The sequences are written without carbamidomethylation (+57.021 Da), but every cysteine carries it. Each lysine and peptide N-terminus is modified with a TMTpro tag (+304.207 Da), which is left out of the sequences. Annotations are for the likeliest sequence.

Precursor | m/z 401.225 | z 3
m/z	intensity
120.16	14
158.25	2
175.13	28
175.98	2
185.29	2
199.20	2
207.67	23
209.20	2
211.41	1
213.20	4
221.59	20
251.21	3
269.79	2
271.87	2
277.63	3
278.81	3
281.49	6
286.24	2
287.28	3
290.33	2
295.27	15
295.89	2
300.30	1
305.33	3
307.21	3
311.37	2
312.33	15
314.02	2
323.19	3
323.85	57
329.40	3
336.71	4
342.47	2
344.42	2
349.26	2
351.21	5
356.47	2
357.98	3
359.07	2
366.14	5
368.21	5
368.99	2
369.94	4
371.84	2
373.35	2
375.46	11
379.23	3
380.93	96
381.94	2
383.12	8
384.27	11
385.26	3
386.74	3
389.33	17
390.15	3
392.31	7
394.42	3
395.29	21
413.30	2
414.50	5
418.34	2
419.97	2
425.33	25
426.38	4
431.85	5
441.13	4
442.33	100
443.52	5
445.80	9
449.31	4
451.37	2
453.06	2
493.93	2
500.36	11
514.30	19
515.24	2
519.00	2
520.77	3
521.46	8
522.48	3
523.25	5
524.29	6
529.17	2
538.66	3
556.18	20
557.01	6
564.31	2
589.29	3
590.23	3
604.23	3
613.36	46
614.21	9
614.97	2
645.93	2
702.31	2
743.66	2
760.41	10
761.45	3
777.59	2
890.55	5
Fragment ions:
- 175.13: y1 +R
- 312.33: y2 +H
- 425.33: y3 +L
- 278.81: y4^2+ +M
- 613.36: y5 +G
- 307.21: y5^2+
- 760.41: y6 +F
- 380.93: y6^2+
- 442.33: b1 +H
- 221.59: b1^2+
- 589.29: b2 +F
- 323.85: b3^2+ +G
- 389.33: b4^2+ +M
- 890.55: b5 +L
- 445.80: b5^2+
- 514.30: b6^2+ +H
- 295.27: b2^2+ or y2-17
- 395.29: prec-18^3+
- 120.16: immonium F
- 426.38: y3 isotope
- 443.52: b1 isotope
- 614.21: y5 isotope
- 761.45: y6 isotope
Plausible peptides:
1. HFGMLHR	99%
Formula: C48[13C]7H85N15[15N]2O11S
Calculated mass: 1200.6511 Da
Share of listed intensity explained: 64%
Bond coverage: 6 of 6
Protein match: Hsp90 co-chaperone Cdc37 (Cdc37, Q61081)
Residues: 162-168
Organism: Mus musculus

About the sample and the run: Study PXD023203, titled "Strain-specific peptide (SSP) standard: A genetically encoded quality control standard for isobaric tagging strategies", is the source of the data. Taxonomy: Mus musculus. Experimental condition: material: liver; mixed channels: liver from 8 mouse strains (129S1/SvImJ, A/J, C57BL/6J, CAST/EiJ, NOD/ShiLtJ, NZO/HlLtJ, PWK/PhJ, WSB/EiJ). The enzyme used for digestion was trypsin. MS2 spectra: CID, acquired on Orbitrap Eclipse. Fragment tolerance: 0.5 m/z.